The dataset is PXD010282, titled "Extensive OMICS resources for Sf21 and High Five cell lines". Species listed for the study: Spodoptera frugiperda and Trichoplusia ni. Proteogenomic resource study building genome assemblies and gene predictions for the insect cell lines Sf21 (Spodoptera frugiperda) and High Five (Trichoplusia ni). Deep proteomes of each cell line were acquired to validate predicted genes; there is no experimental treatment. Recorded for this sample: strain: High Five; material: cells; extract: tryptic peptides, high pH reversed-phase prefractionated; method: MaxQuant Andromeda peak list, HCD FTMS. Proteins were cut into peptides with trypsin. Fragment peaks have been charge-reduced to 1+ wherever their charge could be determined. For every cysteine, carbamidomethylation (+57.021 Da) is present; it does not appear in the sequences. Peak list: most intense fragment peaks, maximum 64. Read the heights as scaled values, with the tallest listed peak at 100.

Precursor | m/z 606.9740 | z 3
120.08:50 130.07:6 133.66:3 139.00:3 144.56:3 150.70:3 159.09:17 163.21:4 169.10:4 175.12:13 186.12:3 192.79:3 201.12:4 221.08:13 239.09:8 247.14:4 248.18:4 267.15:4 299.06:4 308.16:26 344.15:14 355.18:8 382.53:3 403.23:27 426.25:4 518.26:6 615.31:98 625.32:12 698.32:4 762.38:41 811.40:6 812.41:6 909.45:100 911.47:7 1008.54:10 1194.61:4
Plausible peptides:
1) LDDLPAWVFFPDVER (prob. 99%)
Mods: none | Molecular formula: C87H123N19O24 | Monoisotopic mass: 1817.8988 Da | Intensity explained: 82% | Bonds covered: 9 of 14 | Neutral mass: 1817.900 Da
Annotation:
120.08 immonium F
159.09 immonium W
169.10 internal PA
175.12 y1
201.12 a2
247.14 internal VF
308.16 y5^2
344.15 b3
355.18 internal PAW
403.23 y3
518.26 y4
615.31 y5
625.32 b6
762.38 y6
811.40 b7
909.45 y7
1194.61 y9